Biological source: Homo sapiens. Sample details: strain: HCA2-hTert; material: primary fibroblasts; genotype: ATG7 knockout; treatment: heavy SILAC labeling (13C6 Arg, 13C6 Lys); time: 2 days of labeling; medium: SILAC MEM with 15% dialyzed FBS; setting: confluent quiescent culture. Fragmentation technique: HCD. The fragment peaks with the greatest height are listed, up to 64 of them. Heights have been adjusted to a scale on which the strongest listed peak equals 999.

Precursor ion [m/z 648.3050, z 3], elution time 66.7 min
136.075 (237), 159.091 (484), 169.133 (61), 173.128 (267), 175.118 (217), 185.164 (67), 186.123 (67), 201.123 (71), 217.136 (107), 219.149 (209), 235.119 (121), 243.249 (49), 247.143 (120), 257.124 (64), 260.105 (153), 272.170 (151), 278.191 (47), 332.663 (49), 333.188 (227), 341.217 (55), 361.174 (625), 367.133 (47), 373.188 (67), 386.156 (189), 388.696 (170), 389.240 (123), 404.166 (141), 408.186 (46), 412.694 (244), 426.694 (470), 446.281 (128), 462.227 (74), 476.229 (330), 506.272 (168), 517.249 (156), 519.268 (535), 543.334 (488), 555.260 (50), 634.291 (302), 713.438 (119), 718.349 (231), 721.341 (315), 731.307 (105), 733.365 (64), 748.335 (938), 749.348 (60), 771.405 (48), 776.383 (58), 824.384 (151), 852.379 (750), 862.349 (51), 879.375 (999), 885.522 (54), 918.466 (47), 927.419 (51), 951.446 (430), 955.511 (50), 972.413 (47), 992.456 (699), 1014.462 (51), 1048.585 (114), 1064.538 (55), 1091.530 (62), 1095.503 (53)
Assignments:
y1 +R: 175.12
y3 +SA: 333.19
y4 +W: 519.27
y5 +D: 634.29
y6 +N: 748.34
y7 +M: 879.38
y8 +L: 992.46
y9 +V: 1091.53
b3 +HEH: 404.17
b4 +I: 517.25
b5²⁺ +F: 332.66
b6 +G: 721.34
b6²⁺: 361.17
b7 +M: 852.38
b7²⁺: 426.69
b8 +V: 951.45
b8²⁺: 476.23
b9 +L: 1064.54
y6-NH3: 731.31
y7-NH3: 862.35
b3-H2O: 386.16
a7: 824.38
immonium W: 159.09
Peptide: HEHIFGMVLMNDWSAR
Probability correct: 0.99
Other contenders: none found
Explained intensity: 65%; Backbone bonds with an ion: 12 of 15; From protein: Fumarylacetoacetase (FAH, P16930); Protein positions: 222-237; Taxon: Homo sapiens; Order not fixed by the main ion series: H1-H3, S14-A15